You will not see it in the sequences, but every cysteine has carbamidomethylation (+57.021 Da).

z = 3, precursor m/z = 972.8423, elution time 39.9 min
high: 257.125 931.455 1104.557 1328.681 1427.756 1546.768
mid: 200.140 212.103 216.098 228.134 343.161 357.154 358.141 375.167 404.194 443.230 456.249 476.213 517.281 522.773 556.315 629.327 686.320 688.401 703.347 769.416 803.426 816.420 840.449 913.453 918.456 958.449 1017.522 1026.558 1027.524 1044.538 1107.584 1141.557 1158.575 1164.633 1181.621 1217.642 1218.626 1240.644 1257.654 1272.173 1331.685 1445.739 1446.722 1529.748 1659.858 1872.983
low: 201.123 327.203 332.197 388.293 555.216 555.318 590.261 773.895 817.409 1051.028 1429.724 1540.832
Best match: NPYTNILDINVITNNISVDDNADKIK
Estimated probability: 90%
Other possibilities: PNYTNILDINVITNNISVDDNADKIK (confidence 10%)
Monoisotopic mass: 2915.4876 Da | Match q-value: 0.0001 | Neutral mass: 2915.505 Da
Assignments for the leading candidate: 388.293: y3 +KIK | 688.401: y6 +NAD | 803.426: y7 +D | 918.456: y8 +D | 1017.522: y9 +V | 1104.557: y10 +S | 1217.642: y11 +I | 1331.685: y12 +N | 1445.739: y13 +N | 1546.768: y14 +T | 773.895: y14^2 | 1659.858: y15 +I | 1872.983: y17 +NV | 1051.028: y19^2 +DI | 1107.584: y20^2 +L | 212.103: b2 +NP | 375.167: b3 +Y | 476.213: b4 +T | 590.261: b5 +N | 703.347: b6 +I | 816.420: b7 +L | 931.455: b8 +D | 1044.538: b9 +I | 1158.575: b10 +N | 1257.654: b11 +V | 1529.748: y14-NH3 | 357.154: b3-H2O | 358.141: b3-NH3 | 686.320: b6-NH3 | 913.453: b8-H2O | 1027.524: b9-NH3 | 1141.557: b10-NH3 | 1240.644: b11-NH3 | 200.140: internal-NI-CO | 201.123: internal-IS | 216.098: internal-TN | 228.134: internal-NI | 327.203: internal-INV | 343.161: internal-DIN | 443.230: internal-ITNN | 456.249: internal-NILD
Looks chimeric with: GQAFIVFNNIASSTLAYK/2 at m/z 972.52, with 257.125: b3 | 404.194: b4 | 517.281: b5 | 769.416: y7 | 840.449: y8 | 1181.621: y11 | 1328.681: y12 | 1427.756: y13 | 1540.832: y14

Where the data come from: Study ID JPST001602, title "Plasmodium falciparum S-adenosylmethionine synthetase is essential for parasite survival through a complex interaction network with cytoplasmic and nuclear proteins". Sample details: organism: Plasmodium falciparum; strain: NF54; extract: streptavidin pull-down of biotinylated proteins; method: nanoLC-MS/MS Orbitrap Exploris 480 DDA positive mode. Proteins were subjected to digestion with trypsin. These are HCD spectra.